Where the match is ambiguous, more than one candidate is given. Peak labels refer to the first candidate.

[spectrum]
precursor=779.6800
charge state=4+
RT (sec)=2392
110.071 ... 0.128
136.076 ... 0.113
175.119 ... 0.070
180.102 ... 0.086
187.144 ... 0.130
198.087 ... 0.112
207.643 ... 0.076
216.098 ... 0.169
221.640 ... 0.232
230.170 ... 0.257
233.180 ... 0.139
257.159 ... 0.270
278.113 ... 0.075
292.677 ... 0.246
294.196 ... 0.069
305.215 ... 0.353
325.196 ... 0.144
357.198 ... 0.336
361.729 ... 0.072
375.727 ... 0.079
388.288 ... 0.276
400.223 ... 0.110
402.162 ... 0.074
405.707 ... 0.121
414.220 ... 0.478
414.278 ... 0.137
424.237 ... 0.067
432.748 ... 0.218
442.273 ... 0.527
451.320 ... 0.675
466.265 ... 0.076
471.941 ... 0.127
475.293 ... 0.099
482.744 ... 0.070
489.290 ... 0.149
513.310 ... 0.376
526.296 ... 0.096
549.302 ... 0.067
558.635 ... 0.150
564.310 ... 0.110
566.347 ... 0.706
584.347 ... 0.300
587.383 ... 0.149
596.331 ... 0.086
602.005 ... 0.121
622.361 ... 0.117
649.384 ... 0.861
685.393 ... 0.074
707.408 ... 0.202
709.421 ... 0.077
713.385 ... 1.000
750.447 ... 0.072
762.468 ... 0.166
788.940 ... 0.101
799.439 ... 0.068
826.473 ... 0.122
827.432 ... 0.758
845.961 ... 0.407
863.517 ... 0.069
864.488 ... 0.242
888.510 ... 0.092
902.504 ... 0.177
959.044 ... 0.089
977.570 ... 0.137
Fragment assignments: 451.320 y1, 566.347 y2, 826.473 y4, 442.273 b1, 221.640 b1(2+), 513.310 b2, 257.159 b2(2+), 584.347 b3, 292.677 b3(2+), 713.385 b4, 357.198 b4(2+), 827.432 b5, 414.220 b5(2+), 707.408 b8(2+), 471.941 b8(3+), 788.940 b9(2+), 526.296 b9(3+), 845.961 b10(2+), 564.310 b10(3+), 902.504 b11(2+), 602.005 b11(3+), 959.044 b12(2+), 649.384 y3-CH4SO, 762.468 y4-CH4SO, 863.517 y5-CH4SO, 405.707 b5-NH3(2+), 482.744 b7-NH3(2+), 414.278 a1, 685.393 a4, 799.439 a5, 198.087 internal-TN-H2O, 216.098 internal-TN, 278.113 internal-YN, 587.383 internal-PGK(tmtpro), 750.447 internal-PGK(tmtpro)Y, 864.488 internal-PGK(tmtpro)YN, 977.570 internal-PGK(tmtpro)YNI, 110.071 imm(H), 136.076 imm(Y), 305.215 intact tag
Proposed sequence: (tmtpro)-HAAENPGK(tmtpro)YNILGTNTIM(ox)DK(tmtpro) - 0.99
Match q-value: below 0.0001
Protein: Heterogeneous nuclear ribonucleoprotein U (HNRNPU, Q00839)
Observed mass: 3114.691 Da

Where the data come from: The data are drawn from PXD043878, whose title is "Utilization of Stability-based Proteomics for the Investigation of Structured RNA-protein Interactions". The sample was sourced from Homo sapiens. Sample conditions: strain: LNCaP; material: nuclear lysate. Proteolysis was carried out with trypsin. For these measurements the instrument was Orbitrap Exploris 480 and fragmentation was done by HCD.